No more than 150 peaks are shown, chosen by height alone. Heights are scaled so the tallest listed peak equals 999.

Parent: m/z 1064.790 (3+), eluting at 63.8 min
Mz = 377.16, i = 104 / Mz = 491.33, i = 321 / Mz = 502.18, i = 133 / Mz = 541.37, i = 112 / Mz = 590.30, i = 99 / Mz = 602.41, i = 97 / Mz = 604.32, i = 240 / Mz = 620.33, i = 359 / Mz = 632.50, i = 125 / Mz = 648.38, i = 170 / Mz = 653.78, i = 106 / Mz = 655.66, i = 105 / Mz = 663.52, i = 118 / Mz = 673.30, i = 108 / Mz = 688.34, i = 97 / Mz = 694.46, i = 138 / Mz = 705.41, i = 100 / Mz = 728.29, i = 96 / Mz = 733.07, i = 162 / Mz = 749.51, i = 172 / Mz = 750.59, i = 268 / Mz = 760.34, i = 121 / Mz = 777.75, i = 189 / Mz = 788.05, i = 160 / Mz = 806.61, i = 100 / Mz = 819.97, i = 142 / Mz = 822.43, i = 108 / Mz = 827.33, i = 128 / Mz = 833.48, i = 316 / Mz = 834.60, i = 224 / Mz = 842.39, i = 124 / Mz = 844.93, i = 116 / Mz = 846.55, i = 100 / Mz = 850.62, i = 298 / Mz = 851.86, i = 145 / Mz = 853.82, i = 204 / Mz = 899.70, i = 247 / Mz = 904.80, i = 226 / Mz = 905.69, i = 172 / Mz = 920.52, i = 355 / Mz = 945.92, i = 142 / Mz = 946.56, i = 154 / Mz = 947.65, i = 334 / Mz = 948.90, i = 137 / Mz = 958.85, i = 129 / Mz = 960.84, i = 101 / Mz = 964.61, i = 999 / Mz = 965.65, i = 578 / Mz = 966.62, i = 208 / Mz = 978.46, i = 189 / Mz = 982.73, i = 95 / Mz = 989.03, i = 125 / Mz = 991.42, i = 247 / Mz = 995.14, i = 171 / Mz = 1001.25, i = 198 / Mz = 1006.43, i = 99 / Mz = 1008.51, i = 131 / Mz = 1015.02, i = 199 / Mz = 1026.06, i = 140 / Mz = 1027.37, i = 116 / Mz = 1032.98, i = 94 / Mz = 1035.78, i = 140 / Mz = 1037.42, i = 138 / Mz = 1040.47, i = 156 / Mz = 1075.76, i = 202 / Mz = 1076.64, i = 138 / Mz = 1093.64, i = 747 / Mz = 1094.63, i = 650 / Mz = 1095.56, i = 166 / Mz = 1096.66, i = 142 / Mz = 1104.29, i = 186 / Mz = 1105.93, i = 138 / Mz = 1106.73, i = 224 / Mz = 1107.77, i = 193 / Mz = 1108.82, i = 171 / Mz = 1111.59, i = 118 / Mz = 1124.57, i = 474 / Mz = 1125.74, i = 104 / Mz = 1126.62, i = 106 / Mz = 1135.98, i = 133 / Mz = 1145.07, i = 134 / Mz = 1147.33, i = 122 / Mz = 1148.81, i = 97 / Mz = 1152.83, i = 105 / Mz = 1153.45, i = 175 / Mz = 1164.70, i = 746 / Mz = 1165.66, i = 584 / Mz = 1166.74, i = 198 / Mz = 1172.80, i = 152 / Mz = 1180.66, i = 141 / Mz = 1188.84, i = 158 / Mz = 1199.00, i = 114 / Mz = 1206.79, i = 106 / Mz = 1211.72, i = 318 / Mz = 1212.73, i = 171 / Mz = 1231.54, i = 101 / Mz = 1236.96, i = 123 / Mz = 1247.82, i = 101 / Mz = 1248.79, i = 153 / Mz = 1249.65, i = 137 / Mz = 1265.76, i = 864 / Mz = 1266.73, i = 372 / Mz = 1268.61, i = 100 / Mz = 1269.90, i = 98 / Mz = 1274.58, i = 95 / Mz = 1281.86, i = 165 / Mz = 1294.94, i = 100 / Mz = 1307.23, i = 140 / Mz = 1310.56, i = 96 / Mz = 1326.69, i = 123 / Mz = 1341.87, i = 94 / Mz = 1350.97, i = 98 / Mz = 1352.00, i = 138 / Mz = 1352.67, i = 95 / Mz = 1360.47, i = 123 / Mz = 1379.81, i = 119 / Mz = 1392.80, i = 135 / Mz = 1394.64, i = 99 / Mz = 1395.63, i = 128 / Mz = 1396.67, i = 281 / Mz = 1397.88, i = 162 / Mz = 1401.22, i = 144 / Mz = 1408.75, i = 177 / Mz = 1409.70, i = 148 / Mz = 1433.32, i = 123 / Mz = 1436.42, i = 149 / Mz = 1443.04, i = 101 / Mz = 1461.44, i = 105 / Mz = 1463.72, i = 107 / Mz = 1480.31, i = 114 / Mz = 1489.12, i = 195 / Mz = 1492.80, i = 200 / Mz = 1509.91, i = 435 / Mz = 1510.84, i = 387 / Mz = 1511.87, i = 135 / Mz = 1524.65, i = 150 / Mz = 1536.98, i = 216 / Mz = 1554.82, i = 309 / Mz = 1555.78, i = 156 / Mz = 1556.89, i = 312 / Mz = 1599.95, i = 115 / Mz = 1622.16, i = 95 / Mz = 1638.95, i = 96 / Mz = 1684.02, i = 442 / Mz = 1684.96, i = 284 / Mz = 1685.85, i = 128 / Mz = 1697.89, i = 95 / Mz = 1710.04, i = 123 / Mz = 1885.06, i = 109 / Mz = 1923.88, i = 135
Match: TKC[Carbamidomethyl]D[Methyl]QWSGFSGGAIEC[Carbamidomethyl]ETAENTEEC[Carbamidomethyl]IAK 45% or TK[Methyl]C[Carbamidomethyl]DQWSGFSGGAIEC[Carbamidomethyl]ETAENTEEC[Carbamidomethyl]IAK 40%
The doubt is over which residue is modified.
Measured neutral mass: 3191.348 Da
Identified fragments, taking the likeliest candidate:
- 491.33: y4
- 602.41: y5-H2O
- 620.33: y5
- 663.52: b12^2
- 749.51: y6
- 819.97: b15^2
- 833.48: b6
- 850.62: y7
- 920.52: b7
- 946.56: y8-H2O
- 964.61: y8
- 965.65: y8 13C
- 1015.02: b18^2
- 1093.64: y9
- 1094.63: y9 13C
- 1124.57: b9
- 1125.74: b9 13C
- 1164.70: y10
- 1165.66: y10 13C
- 1180.66: y22^2
- 1211.72: b10
- 1212.73: b10 13C
- 1265.76: y11
- 1266.73: y11 13C
- 1268.61: b11
- 1352.00: b24^2
- 1396.67: b13
- 1509.91: b14
- 1510.84: b14 13C
- 1554.82: y13
- 1555.78: y13 13C
- 1638.95: b15
- 1684.02: y14
- 1684.96: y14 13C

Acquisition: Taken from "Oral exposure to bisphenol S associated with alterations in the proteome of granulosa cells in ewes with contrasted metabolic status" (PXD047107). Organism of origin: Ovis aries. Digest: trypsin. Measured on LTQ Orbitrap Velos. Fragment m/z values are accurate only to about 0.5.